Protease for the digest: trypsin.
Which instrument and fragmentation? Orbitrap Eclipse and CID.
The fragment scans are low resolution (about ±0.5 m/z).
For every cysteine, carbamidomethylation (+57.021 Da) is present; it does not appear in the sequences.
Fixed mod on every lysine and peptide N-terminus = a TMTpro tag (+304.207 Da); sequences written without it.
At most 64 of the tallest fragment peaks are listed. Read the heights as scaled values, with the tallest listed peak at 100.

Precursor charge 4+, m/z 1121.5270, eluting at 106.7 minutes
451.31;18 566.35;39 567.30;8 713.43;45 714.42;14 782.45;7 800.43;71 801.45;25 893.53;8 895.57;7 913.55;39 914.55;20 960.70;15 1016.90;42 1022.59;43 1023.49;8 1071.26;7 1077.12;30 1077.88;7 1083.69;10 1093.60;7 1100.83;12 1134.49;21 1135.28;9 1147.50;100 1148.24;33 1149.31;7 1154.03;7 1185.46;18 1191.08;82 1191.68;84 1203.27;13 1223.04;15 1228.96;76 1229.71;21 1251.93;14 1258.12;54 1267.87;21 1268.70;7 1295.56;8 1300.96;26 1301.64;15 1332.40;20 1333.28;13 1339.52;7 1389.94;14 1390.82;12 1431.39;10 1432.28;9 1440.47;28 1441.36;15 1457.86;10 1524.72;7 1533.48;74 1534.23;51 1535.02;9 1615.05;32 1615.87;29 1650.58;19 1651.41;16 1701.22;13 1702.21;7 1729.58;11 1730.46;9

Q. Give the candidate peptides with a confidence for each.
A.
1) YQEDTCYGDAGSAFAVHDLEEDTWYATGILSFDK [confident, 99%]

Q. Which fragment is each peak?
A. 451.31 = y1+ +K, 566.35 = y2+ +D, 713.43 = y3+ +F, 800.43 = y4+ +S, 913.55 = y5+ +L, 1083.69 = y7+ +GI, 1154.03 = y17++, 1223.04 = y18++ +H, 1016.90 = y25+++, 1339.52 = y33+++, 1203.27 = b19++, 1267.87 = b20++ +E, 1332.40 = b21++ +E, 1389.94 = b22++ +D, 1440.47 = b23++ +T, 1533.48 = b24++ +W, 1615.05 = b25++ +Y, 1650.58 = b26++ +A, 1701.22 = b27++ +T, 1729.58 = b28++ +G, 782.45 = y4-H2O+, 895.57 = y5-H2O+, 1431.39 = b23-H2O++, 567.30 = y2+ 13C, 714.42 = y3+ 13C, 801.45 = y4+ 13C, 914.55 = y5+ 13C

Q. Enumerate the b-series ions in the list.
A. b19, b20, b21, b22, b23, b24, b25, b26, b27 and b28.

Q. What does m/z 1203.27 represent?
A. The peak at m/z 1203.27 is b19++: the first 19 residues (YQEDTCYGDAGSAFAVHDL), charge 2+.

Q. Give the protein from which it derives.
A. Haptoglobin (HP, P00738), residues 346 to 379.